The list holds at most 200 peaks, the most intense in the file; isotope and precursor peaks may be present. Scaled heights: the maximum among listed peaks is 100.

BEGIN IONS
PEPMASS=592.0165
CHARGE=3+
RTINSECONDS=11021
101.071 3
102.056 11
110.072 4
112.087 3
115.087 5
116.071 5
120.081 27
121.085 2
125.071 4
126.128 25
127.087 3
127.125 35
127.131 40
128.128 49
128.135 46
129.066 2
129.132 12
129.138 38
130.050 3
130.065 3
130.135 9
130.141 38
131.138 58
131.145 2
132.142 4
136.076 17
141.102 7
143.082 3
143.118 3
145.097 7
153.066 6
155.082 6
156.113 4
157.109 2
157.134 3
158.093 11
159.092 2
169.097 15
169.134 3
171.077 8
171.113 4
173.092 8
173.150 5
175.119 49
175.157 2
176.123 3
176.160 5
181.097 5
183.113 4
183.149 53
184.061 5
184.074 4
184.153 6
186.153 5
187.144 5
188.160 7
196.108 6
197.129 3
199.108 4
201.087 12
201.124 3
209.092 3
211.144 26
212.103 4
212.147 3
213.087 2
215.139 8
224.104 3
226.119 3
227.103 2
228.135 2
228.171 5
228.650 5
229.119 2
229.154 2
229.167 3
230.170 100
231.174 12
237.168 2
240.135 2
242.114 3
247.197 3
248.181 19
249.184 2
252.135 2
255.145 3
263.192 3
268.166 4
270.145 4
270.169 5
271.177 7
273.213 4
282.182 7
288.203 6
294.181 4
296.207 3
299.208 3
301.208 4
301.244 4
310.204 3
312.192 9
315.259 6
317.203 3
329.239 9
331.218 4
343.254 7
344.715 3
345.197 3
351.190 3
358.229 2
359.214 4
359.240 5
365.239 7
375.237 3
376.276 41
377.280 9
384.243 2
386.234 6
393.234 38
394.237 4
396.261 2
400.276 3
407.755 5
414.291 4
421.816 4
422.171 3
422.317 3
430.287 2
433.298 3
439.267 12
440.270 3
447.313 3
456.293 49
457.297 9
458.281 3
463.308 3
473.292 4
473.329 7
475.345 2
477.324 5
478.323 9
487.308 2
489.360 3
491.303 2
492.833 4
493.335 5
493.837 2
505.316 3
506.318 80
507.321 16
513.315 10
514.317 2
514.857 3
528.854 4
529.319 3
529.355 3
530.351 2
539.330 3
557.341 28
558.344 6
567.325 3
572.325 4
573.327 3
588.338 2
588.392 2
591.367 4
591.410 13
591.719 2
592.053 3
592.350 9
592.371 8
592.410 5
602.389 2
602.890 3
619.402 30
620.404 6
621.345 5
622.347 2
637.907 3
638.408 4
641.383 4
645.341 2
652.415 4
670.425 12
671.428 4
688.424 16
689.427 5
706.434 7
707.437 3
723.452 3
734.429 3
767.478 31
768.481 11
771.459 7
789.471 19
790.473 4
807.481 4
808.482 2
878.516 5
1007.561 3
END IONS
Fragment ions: y(1) 175.119 | y(2) 288.203 | y(3) 359.240 | y(4) 456.293 | y(4)++ 228.650 | y(5) 557.341 | y(6) 670.425 | y(7) 767.478 | y(7)++ 384.243 | b(1) 393.234 | b(2) 506.318 | b(3) 619.402 | b(4) 706.434 | b(5) 807.481 | b(6) 878.516 | b(7) 1007.561 | y(1)-H2O 157.109 | y(1)-NH3 158.093 | y(2)-NH3 271.177 | y(4)-NH3 439.267 | y(5)-H2O 539.330 | y(5)-H2O++ 270.169 | y(6)-H2O 652.415 | y(7)-H2O++ 375.237 | b(4)-H2O 688.424 | b(5)-H2O 789.471 | a(1) 365.239 | a(2) 478.323 | internal PA-CO 141.102 | internal TA-CO 145.097 | internal TA-H2O 155.082 | internal PA 169.097 | internal TP-CO 171.113 | internal TA 173.092 | internal TP-H2O 181.097 | internal IS-H2O 183.113 | internal PL-CO 183.149 | internal LT-CO 187.144 | internal LT-H2O 197.129 | internal TP 199.108 | internal AE 201.087 | internal IS 201.124 | internal EP-H2O 209.092 | internal PL 211.144 | internal LT 215.139 | internal EP 227.103 | internal TPA-H2O 252.135 | internal TPA 270.145 | internal PAL 282.182 | internal PLT-H2O 294.181 | internal PLT 312.192 | E immonium 102.056 | R-NH3 immonium 112.087 | Y immonium 136.076 | tag ion 230.170 | reporter 126.128 | reporter 127.125 | reporter 127.131 | reporter 128.128 | reporter 128.135 | reporter 129.132 | reporter 129.138 | reporter 130.135 | reporter 130.141 | reporter 131.138 | reporter 131.145 | reporter isotope 132.142 | y(1) isotope 176.123 | internal PL-CO isotope 184.153 | internal PL isotope 212.147 | y(4)++ isotope 229.154 | tag ion isotope 231.174 | b(1) isotope 394.237 | y(4)-NH3 isotope 440.270 | y(4) isotope 457.297 | b(2) isotope 507.321 | y(5) isotope 558.344 | b(3) isotope 620.404 | y(6) isotope 671.428 | b(4)-H2O isotope 689.427 | b(4) isotope 707.437 | y(7) isotope 768.481 | b(5)-H2O isotope 790.473 | b(5) isotope 808.482
Ranked matches:
* (+229.16)-YLISTAEPLTPALR: 99%
Precursor error: +2.1 ppm
Intensity explained: 71%
Order not fixed by the main ion series: none

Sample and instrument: Source organism: Emiliania huxleyi. Digestion was done with trypsin. The instrument in this experiment was Q Exactive HF; ions were fragmented by HCD.